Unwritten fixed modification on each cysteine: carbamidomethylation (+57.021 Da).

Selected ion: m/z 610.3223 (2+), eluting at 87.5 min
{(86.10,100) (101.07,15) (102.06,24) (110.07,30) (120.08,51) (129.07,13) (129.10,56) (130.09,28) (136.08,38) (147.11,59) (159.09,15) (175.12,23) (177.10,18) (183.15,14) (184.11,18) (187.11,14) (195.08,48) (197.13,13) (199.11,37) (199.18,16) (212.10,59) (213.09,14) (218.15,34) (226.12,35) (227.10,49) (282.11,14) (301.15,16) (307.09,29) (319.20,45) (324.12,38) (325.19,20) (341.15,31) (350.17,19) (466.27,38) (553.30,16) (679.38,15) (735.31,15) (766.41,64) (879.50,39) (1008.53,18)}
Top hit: NPEISNVFTAK
Estimated confidence: secure
Mods: none
Formula: C54H86N14O18
Monoisotopic mass: 1218.6245 Da
Share of listed intensity explained: 70%
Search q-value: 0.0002
Taxon: Caenorhabditis elegans
Peak annotations: 147.11 y1, 218.15 y2, 319.20 y3, 466.27 y4, 679.38 y6, 766.41 y7, 879.50 y8, 1008.53 y9, 553.30 y10 2+, 212.10 b2, 341.15 b3, 129.10 y1-H2O, 130.09 y1-NH3, 195.08 b2-NH3, 324.12 b3-NH3, 184.11 a2, 199.11 internal-PE-CO, 227.10 internal-PE, 86.10 immonium L/I, 102.06 immonium E, 120.08 immonium F

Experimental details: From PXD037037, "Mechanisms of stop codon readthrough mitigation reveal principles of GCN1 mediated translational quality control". Organisms in this study: Caenorhabditis elegans and Homo sapiens. Worm lysates were used for GFP-Trap or UV-crosslinked biotinylated-probe mRNA pull-down. Bound proteins were digested on-bead with the iST kit (trypsin) and measured label-free on a Q Exactive HF. Protein cleavage by trypsin. Setup: Q Exactive HF, HCD.